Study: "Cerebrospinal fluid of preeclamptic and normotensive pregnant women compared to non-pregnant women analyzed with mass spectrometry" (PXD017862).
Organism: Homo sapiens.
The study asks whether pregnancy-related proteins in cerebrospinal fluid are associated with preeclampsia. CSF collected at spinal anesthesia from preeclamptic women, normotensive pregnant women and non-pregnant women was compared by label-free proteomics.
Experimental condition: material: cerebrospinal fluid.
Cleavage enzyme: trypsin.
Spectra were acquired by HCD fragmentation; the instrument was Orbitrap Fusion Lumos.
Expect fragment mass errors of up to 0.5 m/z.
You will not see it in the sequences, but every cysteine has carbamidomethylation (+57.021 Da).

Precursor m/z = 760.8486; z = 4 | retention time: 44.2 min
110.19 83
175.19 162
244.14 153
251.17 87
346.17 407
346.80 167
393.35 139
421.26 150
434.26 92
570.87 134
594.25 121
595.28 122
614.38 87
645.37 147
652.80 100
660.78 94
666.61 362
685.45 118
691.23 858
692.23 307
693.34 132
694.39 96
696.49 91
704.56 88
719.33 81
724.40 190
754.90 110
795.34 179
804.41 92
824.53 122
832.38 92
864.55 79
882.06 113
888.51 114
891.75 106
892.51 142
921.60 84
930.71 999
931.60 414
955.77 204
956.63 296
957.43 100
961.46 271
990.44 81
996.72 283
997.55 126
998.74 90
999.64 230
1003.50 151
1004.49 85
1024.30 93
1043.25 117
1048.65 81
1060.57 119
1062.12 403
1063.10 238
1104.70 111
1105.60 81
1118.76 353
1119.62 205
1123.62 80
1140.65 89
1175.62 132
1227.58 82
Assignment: HQ[Deamidated]EAQEACSSQGLILHGSGMLLPCGSDR selected as M+1 (likely, 80%)
Ion assignments:
ion	m/z
H immonium	110.19
y1	175.19
y6^2	346.17
y4	434.26
y5	594.25
b5	595.28
y6	691.23
y6+i	692.23
b6	724.40
b7	795.34
y7	804.41
b19^2	996.72
y19^2	999.64
y20^2	1043.25
y9	1048.65
b20^2	1062.12
b21^2	1118.76